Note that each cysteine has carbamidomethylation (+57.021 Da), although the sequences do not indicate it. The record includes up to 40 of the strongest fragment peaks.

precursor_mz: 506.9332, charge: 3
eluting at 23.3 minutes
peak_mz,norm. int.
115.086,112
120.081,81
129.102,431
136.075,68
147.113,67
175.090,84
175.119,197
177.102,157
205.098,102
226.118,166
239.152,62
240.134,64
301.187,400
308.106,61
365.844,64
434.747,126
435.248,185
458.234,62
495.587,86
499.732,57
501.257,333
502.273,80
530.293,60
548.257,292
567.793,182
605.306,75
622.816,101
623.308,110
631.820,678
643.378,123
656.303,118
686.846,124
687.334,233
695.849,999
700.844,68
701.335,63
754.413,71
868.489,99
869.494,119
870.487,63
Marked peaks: y1 +R at 175.119; y5 at 605.306; y8^2 +LER at 502.273; y9^2 +M at 567.793; y10^2 +Q at 631.820; y11^2 +Q at 695.849; b10^2 at 623.308; y10-H2O^2 at 622.816; y11-H2O^2 at 686.846; y11-NH3^2 at 687.334; b2-H2O at 239.152; b2-NH3 at 240.134; b2-H2O^2 at 120.081; p-NH3^3 at 501.257
Ranking:
* KQQMLEREMAVR | almost certain, 99%
Molecular formula: C62H111N21O19S2; Calculated monoisotopic mass: 1517.7807 Da; Bond coverage: 7 of 11; Protein match: Spectrin beta chain (Sptbn2, Q68FG2); Protein positions: 1424-1435
Looks chimeric with: MADSGGQPQLTQPGK (3+, m/z 505.58): y1 at 147.113; y3 at 301.187; y5 at 530.293; y6 at 643.378; y8 at 868.489

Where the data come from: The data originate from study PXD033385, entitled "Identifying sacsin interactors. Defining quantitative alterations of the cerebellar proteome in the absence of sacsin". The study's record names Homo sapiens and Mus musculus. Digestion: trypsin. Fragmented by HCD.